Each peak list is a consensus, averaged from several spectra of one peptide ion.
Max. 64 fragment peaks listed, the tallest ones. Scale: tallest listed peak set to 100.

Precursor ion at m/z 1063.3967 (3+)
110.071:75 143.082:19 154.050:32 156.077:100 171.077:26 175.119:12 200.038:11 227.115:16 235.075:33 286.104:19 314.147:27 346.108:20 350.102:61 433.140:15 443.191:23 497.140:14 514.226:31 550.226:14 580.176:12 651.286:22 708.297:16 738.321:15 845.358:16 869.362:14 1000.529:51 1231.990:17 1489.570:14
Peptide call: SM(ox)DM(ox)TQPEGEHSAHEGMEGMDMSHAESAH (prob. 90%)
Chemical formula: C123H186N38O52S5 | Calculated monoisotopic mass: 3187.1682 Da | Matched intensity: 76% | Cleavages seen: 13 of 28 | Protein: Cytochrome bo(3) ubiquinol oxidase subunit 2 (cyoA, P0ABJ1) | Residues: 287-315 | Organism: Escherichia coli
Annotation:
110.071,imm(H)
156.077,y1
171.077,b2-CH4SO
227.115,y2
235.075,b2
286.104,b3-CH4SO
314.147,y3
350.102,b3
433.140,b4-CH4SO
443.191,y4
497.140,b4
514.226,y5
550.226,int. PEGEH
580.176,b5-H2O
651.286,y6
738.321,y7
869.362,y8
1231.990,y23++
1489.570,y14

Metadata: Sampled organism(s): Escherichia coli. Precursors were fragmented using HCD.